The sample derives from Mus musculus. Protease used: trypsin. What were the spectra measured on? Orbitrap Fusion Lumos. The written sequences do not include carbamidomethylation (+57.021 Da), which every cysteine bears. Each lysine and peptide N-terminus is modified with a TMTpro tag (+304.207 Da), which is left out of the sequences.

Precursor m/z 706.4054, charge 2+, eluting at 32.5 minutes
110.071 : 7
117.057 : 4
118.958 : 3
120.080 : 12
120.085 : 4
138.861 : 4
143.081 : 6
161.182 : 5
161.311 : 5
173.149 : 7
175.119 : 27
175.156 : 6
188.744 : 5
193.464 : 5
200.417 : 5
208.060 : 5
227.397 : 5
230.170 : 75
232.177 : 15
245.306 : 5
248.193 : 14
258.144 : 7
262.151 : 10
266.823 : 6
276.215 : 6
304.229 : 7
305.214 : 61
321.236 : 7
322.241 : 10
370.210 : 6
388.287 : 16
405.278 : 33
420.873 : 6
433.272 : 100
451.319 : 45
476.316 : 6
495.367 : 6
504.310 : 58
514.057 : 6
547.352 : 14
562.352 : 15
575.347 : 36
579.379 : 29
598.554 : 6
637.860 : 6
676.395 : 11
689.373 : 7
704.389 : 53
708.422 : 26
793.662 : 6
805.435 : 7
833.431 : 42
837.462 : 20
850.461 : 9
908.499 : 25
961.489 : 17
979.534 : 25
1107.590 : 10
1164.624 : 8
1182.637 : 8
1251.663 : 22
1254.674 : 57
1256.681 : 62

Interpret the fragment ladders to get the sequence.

For precursor m/z 706.4054 and charge 2+: neutral mass 1410.796 Da.

We read the y series from the C-terminus, starting from water plus a proton (19.018):
y1 451.319: +432.301 = K(+304.21)
y2 579.379: +128.060 = Q
y3 708.422: +129.043 = E
y4 837.462: +129.040 = E
y5 908.499: +71.037 = A
y6 979.534: +71.035 = A
The last y ion falls 432.27 short of MH+, which corresponds to Q with the terminal +304.21

From a start of one proton (1.007), the b ions read from the N-terminal end:
b1 433.272: +432.265 = Q with the terminal +304.21
b2 504.310: +71.038 = A
b3 575.347: +71.037 = A
b4 704.389: +129.042 = E
b5 833.431: +129.042 = E
b6 961.489: +128.058 = Q
Between the last b ion and the whole peptide (MH+ - H2O): 432.30 = K(+304.21)

Peptide matched to the spectrum: QAAEEQK, computed mass 1410.796 Da.

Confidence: high, 99%
Peak labels: 143.081 (int(AA)), 305.214 (tag ion), 405.278 (a1), 433.272 (b1), 451.319 (y1), 476.316 (a2), 504.310 (b2), 547.352 (a3), 562.352 (y2-NH3), 575.347 (b3), 579.379 (y2), 676.395 (a4), 704.389 (b4), 708.422 (y3), 805.435 (a5), 833.431 (b5), 837.462 (y4), 908.499 (y5), 961.489 (b6), 979.534 (y6)